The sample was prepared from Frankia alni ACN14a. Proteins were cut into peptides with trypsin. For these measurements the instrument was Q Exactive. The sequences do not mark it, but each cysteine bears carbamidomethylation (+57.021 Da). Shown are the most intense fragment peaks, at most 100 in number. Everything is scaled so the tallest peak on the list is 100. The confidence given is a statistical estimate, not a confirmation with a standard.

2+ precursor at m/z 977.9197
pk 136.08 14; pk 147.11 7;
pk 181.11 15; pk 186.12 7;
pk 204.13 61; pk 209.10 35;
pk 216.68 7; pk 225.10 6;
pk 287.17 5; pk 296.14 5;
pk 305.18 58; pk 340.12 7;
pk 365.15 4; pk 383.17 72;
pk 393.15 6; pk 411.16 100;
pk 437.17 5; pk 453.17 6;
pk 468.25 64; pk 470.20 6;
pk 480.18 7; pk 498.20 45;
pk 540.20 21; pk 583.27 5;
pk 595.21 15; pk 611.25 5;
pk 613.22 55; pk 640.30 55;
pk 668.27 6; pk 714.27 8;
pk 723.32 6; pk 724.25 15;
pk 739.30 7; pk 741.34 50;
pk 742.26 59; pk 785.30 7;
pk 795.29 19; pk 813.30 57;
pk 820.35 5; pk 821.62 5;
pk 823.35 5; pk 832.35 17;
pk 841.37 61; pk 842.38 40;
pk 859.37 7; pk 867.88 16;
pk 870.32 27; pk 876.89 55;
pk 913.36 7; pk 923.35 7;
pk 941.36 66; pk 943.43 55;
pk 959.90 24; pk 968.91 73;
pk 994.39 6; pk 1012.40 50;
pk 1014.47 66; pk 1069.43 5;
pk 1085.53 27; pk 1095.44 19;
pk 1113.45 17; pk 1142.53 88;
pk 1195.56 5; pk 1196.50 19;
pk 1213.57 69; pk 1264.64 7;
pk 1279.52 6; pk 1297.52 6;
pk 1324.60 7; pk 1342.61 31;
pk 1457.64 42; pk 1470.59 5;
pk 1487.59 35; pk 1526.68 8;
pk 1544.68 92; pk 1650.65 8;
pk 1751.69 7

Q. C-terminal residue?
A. K (lysine).

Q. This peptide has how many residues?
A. Number of residues: 20.

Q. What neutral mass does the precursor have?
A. 1953.825 Da, calculated as (m/z − 1.00728) × 2.

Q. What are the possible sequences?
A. SDAHSDEAGAATTTGDYTGK
Certainty: 99%

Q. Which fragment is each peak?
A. [(136.08, "Imm-Y"), (147.11, "y1"), (181.11, "int. AH-CO"), (186.12, "y2-H2O"), (204.13, "y2"), (209.10, "int. AH"), (225.10, "int. HS"), (287.17, "y3-H2O"), (296.14, "int. AHS"), (305.18, "y3"), (340.12, "int. HSD"), (383.17, "a4"), (393.15, "b4-H2O"), (411.16, "b4"), (437.17, "int. TGDY"), (468.25, "y4"), (470.20, "a5"), (480.18, "b5-H2O"), (498.20, "b5"), (583.27, "y5"), (595.21, "b6-H2O"), (613.22, "b6"), (640.30, "y6"), (714.27, "a7"), (723.32, "y7-H2O"), (724.25, "b7-H2O"), (741.34, "y7"), (742.26, "b7"), (785.30, "a8"), (795.29, "b8-H2O"), (813.30, "b8"), (832.35, "y17-H2O^2"), (841.37, "y17^2"), (842.38, "y8"), (867.88, "y18-H2O^2"), (870.32, "b9"), (876.89, "y18^2"), (913.36, "a10"), (923.35, "b10-H2O"), (941.36, "b10"), (943.43, "y9"), (968.91, "prec-H2O^2"), (994.39, "b11-H2O"), (1012.40, "b11"), (1014.47, "y10"), (1095.44, "b12-H2O"), (1113.45, "b12"), (1142.53, "y12"), (1195.56, "y13-H2O"), (1213.57, "y13"), (1297.52, "b14-H2O"), (1324.60, "y14-H2O"), (1342.61, "y14"), (1457.64, "y15"), (1487.59, "b16"), (1544.68, "y16"), (1650.65, "b17"), (1751.69, "b18")]

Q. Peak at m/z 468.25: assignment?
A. m/z 468.25, ion y4, the last 4 residues (YTGK), charge 1+.